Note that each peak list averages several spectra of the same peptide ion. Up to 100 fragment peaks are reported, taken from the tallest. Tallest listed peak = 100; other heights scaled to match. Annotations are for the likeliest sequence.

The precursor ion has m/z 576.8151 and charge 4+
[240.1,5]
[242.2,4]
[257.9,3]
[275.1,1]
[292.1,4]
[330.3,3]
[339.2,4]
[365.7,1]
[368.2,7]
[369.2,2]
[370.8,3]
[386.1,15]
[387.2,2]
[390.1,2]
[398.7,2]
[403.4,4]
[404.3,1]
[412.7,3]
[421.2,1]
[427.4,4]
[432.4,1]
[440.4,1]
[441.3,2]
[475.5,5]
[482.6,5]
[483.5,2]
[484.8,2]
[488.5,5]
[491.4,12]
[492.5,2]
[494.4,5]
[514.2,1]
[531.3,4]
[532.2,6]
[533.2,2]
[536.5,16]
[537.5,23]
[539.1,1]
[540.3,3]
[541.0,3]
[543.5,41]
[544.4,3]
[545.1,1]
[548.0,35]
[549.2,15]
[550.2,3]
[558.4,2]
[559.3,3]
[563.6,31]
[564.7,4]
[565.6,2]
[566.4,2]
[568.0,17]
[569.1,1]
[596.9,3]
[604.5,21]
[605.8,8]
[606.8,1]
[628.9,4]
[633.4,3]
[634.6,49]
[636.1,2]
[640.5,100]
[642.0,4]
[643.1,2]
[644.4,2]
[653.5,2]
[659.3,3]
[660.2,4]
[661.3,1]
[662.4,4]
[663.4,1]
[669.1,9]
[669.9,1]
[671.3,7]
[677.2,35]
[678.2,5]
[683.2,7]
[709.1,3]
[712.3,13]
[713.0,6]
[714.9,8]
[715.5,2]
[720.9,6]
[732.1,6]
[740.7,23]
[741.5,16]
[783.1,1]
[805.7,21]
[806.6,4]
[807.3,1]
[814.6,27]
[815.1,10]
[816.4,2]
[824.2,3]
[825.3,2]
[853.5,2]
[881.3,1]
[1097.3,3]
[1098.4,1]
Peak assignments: 491.4 y8++ | 548.0 y9++ +L | 604.5 y10++ +L | 669.1 y11++ +E | 712.3 y12++ +S | 814.6 y14++ +FG | 543.5 y14+++ | 640.5 y16+++ +YQ | 386.1 b4 | 677.2 b6 +YQ | 824.2 b7 +F | 1097.3 b10 +GSE | 605.8 b11++ +L | 662.4 b12++ +L | 537.5 y14-H2O+++ | 240.1 b3-H2O | 368.2 b4-H2O | 532.2 b5-NH3 | 659.3 b6-H2O | 740.7 y13++ or y6 | 805.7 y14-H2O++ or y14-NH3++ | 387.2 b4 isotope | 533.2 b5-NH3 isotope | 678.2 b6 isotope | 825.3 b7 isotope | 1098.4 b10 isotope
Peptide candidates: {"GSLQYQFGSELLQLPVHLFK": "near certain, 99%"}
Molecular formula: C109H166N26O29
Bond coverage: 8 of 19
Residues the ladder does not order: G1-Q4, Y5-Q6, Q13-K20

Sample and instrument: The sample was taken from Gallus gallus. The fragments were produced by CID. Fragment m/z values are accurate only to about 0.5.